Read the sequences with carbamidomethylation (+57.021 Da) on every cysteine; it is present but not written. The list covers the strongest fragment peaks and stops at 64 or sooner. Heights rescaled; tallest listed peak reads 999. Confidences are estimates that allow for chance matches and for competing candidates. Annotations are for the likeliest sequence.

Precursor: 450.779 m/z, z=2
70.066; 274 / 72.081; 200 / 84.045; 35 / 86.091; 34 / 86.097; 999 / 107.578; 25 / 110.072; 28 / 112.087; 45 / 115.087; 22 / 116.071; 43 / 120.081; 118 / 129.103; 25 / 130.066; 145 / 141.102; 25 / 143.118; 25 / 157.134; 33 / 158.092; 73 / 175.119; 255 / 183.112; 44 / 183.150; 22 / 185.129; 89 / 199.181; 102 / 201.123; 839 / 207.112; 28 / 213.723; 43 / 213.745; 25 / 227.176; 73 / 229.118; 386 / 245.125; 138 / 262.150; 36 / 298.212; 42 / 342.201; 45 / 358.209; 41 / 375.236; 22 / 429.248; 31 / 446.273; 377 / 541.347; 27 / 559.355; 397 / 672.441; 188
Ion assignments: 175.119 is y1 +R; 262.150 is y2 +S; 375.236 is y3 +L; 446.273 is y4 +A; 559.355 is y5 +L; 672.441 is y6 +L; 229.118 is b2 +DL; 342.201 is b3 +L; 158.092 is y1-17; 245.125 is y2-17; 358.209 is y3-17; 429.248 is y4-17; 541.347 is y5-18; 201.123 is a2; 157.134 is internal LA-28; 185.129 is internal LA; 199.181 is internal LL-28; 227.176 is internal LL; 298.212 is internal LLA; 86.097 is imm L/I; 112.087 is imm R-17
Interpretation: DLLLALSR (99%)
PTMs: none; Formula: C40H73N11O12; Calculated mass: 899.5440 Da; Backbone bonds with an ion: 6 of 7; Measured neutral mass: 899.543 Da

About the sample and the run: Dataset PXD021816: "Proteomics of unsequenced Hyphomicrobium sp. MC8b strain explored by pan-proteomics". Species of origin: Hyphomicrobium sp. MC8b. Experimental condition: strain: MC8b; material: cells; medium: mineral minimal medium; time: exponential phase; genome: PRJEB40967. Protease for the digest: trypsin. Instrument of acquisition: Q Exactive HF.